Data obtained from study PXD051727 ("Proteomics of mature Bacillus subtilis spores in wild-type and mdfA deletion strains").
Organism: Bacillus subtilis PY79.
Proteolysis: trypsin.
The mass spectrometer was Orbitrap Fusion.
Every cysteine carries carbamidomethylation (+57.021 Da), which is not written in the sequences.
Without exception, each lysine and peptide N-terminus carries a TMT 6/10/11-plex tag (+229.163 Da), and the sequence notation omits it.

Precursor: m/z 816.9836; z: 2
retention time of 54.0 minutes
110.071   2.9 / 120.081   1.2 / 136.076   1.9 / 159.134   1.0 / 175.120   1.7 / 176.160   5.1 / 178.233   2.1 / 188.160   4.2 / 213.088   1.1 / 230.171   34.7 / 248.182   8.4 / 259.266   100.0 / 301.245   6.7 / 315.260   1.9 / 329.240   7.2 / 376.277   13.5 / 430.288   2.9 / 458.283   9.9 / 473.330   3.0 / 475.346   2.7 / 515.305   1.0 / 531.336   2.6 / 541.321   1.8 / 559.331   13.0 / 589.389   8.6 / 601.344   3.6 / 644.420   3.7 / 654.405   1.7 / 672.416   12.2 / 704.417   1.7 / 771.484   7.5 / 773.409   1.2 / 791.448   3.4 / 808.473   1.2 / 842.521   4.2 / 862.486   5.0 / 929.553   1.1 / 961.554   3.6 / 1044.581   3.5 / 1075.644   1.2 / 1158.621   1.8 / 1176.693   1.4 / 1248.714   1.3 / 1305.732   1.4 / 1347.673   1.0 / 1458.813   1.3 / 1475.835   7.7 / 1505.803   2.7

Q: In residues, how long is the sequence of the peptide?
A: Residue count: 11.

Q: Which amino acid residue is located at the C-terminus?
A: K = lysine.

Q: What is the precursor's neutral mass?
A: Multiplying (m/z − 1.00728) by 2 gives a neutral mass of 1631.953 Da.

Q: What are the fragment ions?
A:
* 376.277 = y1 +K
* 475.346 = y2 +V
* 589.389 = y3 +N
* 704.417 = y4 +D
* 791.448 = y5 +S
* 862.486 = y6 +A
* 961.554 = y7 +V
* 329.240 = b1 +V
* 458.283 = b2 +E
* 559.331 = b3 +T
* 672.416 = b4 +L
* 771.484 = b5 +V
* 842.521 = b6 +A
* 929.553 = b7 +S
* 1044.581 = b8 +D
* 1158.621 = b9 +N
* 541.321 = b3-18
* 654.405 = b4-18
* 301.245 = a1
* 430.288 = a2
* 531.336 = a3
* 644.420 = a4
* 808.473 = p-17^2
* 230.171 = whole tag

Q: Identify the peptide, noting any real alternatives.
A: VETLVASDNVK (99%)

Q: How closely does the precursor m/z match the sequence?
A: Using the theoretical m/z of 816.9823, one obtains an error of +1.6 ppm.

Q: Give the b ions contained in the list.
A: b1, b2, b3, b4, b5, b6, b7, b8 and b9.